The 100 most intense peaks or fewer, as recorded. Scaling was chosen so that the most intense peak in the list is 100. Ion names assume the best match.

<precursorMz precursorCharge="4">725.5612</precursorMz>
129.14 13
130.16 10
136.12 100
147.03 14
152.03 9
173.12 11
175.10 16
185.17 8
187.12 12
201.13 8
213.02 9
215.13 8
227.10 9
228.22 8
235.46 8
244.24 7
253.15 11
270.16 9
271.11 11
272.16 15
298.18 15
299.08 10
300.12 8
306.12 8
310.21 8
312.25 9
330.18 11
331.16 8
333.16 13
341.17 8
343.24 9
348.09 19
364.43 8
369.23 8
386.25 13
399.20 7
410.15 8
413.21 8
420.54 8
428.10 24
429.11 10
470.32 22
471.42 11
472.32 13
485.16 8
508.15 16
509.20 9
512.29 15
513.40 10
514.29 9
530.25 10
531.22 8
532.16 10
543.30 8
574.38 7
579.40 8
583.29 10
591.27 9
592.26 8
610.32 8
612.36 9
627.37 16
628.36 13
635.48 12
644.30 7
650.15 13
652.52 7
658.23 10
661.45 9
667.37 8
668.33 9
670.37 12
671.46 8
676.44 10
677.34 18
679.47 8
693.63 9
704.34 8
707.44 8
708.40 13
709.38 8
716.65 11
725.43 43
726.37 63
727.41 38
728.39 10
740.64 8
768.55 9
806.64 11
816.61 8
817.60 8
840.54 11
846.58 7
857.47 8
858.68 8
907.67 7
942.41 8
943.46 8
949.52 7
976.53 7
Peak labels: [(136.12, "imm Y"), (175.10, "y1"), (253.15, "b2-NH3"), (270.16, "b2"), (333.16, "y3"), (470.32, "y4"), (485.16, "y9^2"), (512.29, "b4-H2O or b12^3"), (530.25, "b4"), (583.29, "y5"), (635.48, "b11-H3PO4^2"), (670.37, "y6"), (677.34, "b5"), (840.54, "y8"), (976.53, "b8")]
Sequence: LRPYFEGLSHS[Phospho]S[Phospho]S[Phospho]QTEIGSIHSAR, 0.15 or LRPYFEGLSHS[Phospho]SS[Phospho]QT[Phospho]EIGSIHSAR, 0.15 or LRPYFEGLSHSS[Phospho]S[Phospho]QT[Phospho]EIGSIHSAR, 0.10 or LRPYFEGLSHS[Phospho]S[Phospho]SQT[Phospho]EIGSIHSAR, 0.10
These differ only in where the modification sits.
Measured neutral mass: 2898.216 Da

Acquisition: This sample is of Mus musculus origin. Data acquired on Orbitrap Fusion Lumos. Fragment m/z values are accurate only to about 0.5.